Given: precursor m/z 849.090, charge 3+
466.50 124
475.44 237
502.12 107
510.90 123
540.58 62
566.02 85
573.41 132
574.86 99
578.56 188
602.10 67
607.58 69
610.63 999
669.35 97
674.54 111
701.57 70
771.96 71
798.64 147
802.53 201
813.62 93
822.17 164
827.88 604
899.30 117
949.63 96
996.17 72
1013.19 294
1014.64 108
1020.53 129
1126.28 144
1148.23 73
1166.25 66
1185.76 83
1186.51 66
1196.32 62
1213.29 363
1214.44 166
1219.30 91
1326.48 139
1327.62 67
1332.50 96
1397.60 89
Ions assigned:
475.44: b7++
502.12: b3
510.90: b8++
573.41: b4
574.86: b9++
607.58: y10++
610.63: b10++
669.35: y5
674.54: b5
701.57: b12-H2O++
802.53: b6
899.30: y7
949.63: b7
1020.53: b8
1126.28: y9
1186.51: b20++
1213.29: y10
1214.44: y10 iso1
1326.48: y11
1327.62: y11 iso1
1332.50: b11
1397.60: y12
Rank 1: [TMT6plex]-GNTATQM[Oxidation]AQALSLNTEEDIHR (99%)
PTMs: a TMT 6/10/11-plex tag on the N-terminus and oxidation on M7; Formula: C101[13C]4H174N31[15N]O39S; Theoretical neutral mass: 2544.2441 Da; Matched intensity: 60%; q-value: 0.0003; From protein: Serpin B9 (SERPINB9, P50453); Organism: Homo sapiens; Observed mass: 2544.248 Da; Order not fixed by the main ion series: G1-T3, L13-N14, T15-E16, E17-H20

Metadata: Source species: Homo sapiens. Sample details: run type: fraction series; material: hiPSC-derived pancreatic endocrine cells and adult pancreatic islets (mixed in TMT pool); extract: basic pH reversed-phase peptide fraction. Peptides were produced with trypsin as the protease. MS instrument: Orbitrap Fusion | fragmentation: CID. Fragment m/z values are accurate only to about 0.5.